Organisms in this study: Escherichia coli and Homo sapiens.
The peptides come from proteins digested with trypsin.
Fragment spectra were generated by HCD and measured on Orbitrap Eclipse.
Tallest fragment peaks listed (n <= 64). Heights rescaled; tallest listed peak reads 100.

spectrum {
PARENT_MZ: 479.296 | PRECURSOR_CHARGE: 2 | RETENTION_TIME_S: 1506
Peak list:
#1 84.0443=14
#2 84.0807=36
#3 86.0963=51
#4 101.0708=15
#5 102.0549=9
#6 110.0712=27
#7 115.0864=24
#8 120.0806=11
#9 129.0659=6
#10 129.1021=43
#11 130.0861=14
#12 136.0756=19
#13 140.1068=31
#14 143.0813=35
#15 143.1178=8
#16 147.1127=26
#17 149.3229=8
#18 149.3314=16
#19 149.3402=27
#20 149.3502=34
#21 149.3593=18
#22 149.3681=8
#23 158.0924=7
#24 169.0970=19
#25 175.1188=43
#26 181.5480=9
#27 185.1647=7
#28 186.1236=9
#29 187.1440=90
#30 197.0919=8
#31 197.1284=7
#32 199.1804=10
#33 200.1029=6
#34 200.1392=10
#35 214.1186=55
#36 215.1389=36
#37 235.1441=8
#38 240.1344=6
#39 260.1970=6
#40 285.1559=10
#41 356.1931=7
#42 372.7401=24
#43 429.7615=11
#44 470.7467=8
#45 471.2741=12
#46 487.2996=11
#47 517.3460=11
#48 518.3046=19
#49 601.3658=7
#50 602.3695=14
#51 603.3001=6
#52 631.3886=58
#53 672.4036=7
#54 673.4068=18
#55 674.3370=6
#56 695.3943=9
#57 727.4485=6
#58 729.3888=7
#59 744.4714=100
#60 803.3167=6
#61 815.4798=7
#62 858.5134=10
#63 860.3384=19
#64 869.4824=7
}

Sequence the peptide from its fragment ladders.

For precursor m/z 479.296 and charge 2+: neutral mass 956.577 Da.

Starting from water plus a proton (19.018), the y series reads from the C-terminus:
y1 175.1188: +156.1010 = R
y 517.3460: +342.2272 = a gap, left open
y 631.3886: +114.0426 = N
y 744.4714: +113.0828 = L/I
y 858.5134: +114.0420 = N
Delta (MH+ - last y): 99.07 = V

The steps fix VNLN<342.2272>R, where a mass stands for residues that they leave open. Mass does not tell L from I, so L stands for either.

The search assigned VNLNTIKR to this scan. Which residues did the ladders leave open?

- TIK: calculated 342.227, observed 342.2272
The peptide's calculated mass is 956.577 Da.

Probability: 99%
Assignments: {"immonium K-NH3": 84.0807, "immonium L/I": 86.0963, "y1-NH3": 158.0924, "y1": 175.1188, "a2": 186.1236, "b2-NH3": 197.0919, "b2": 214.1186, "y6^2+": 372.7401, "y7^2+": 429.7615, "y4": 517.3460, "y5": 631.3886, "y6-NH3": 727.4485, "y6": 744.4714, "y7": 858.5134}
Another precursor seems to contribute: AAAAAAALQAK/2 at m/z 478.78, with b2 143.0813, y1 147.1127, b4 285.1559, b5 356.1931, y6 601.3658, y7 672.4036